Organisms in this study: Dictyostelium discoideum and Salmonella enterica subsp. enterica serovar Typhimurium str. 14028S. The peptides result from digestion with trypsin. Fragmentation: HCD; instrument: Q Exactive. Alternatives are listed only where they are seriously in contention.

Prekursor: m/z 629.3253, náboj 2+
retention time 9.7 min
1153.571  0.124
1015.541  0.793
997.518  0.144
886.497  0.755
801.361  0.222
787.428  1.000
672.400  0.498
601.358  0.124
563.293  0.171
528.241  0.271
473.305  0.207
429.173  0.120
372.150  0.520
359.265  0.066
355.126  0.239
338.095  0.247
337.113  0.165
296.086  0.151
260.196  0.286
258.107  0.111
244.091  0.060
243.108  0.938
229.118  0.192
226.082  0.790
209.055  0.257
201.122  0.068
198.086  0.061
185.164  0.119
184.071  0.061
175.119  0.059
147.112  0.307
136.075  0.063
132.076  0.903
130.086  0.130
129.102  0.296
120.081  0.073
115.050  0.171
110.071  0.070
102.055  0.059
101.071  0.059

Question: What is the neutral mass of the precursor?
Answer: 1256.636 Da. Working: subtract the proton mass 1.00728 from the m/z, then multiply by 2.

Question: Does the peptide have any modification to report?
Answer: No modifications to list.

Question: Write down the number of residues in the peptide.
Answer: It has 11 residues.

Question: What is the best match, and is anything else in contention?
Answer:
#1 NQEVDAQNVLK - secure

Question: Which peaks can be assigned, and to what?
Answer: 787.43 y7, 243.11 b2, 1015.54 y9, 226.08 b2-NH3, 886.50 y8, 372.15 b3, 672.40 y6, 147.11 y1, 129.10 y1-H2O, 260.20 y2, 355.13 b3-NH3, 473.31 y4, 229.12 int(EV), 563.29 y10-H2O^2, 997.52 y9-H2O, 130.09 y1-NH3, 601.36 y5, 429.17 int(DAQN), 258.11 int(QE), 201.12 int(EV-CO), 359.27 y3, 101.07 Imm-Q, 102.06 Imm-E

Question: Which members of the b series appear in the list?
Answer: b2 and b3.

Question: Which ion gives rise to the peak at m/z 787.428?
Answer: The peak at m/z 787.428 is the ion y7, which here means the last 7 residues (DAQNVLK), charge 1+.